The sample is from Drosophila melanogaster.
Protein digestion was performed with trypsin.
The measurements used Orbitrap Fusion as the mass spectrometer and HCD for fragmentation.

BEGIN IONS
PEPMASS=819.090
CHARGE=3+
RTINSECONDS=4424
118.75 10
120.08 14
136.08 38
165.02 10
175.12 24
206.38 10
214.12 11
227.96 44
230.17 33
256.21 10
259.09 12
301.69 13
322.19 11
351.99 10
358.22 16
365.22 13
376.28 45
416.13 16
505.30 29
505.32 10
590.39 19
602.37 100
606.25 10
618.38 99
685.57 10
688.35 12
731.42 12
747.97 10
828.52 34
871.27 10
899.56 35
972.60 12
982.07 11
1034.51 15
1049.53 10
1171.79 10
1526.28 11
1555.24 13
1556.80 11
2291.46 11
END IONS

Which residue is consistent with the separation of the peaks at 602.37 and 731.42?
Gap 129.05: glutamate (E), residue mass 129.04.

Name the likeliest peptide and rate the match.
1. (tmt)-FQIPIATEEYSSEEPEK(tmt)	99%

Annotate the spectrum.
120.08 (imm. F); 136.08 (imm. Y); 230.17 (tag ion); 259.09 (internal EE); 301.69 (y(3)++); 376.28 (y(1)+); 505.30 (b(2)+); 590.39 (a(3)+); 602.37 (y(3)+); 618.38 (b(3)+); 731.42 (y(4)+); 828.52 (b(5)+); 899.56 (b(6)+)

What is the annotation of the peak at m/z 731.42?
What appears at m/z 731.42 is y(4)+, namely the last 4 residues (EPEK), charge 1+.

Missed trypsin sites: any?
The peptide contains none.

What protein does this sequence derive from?
LD12396p (CG5515, Q95RT3), residues 35 to 51; the same sequence is also encoded elsewhere (other genes: 1).

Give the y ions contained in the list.
y1, y3 and y4.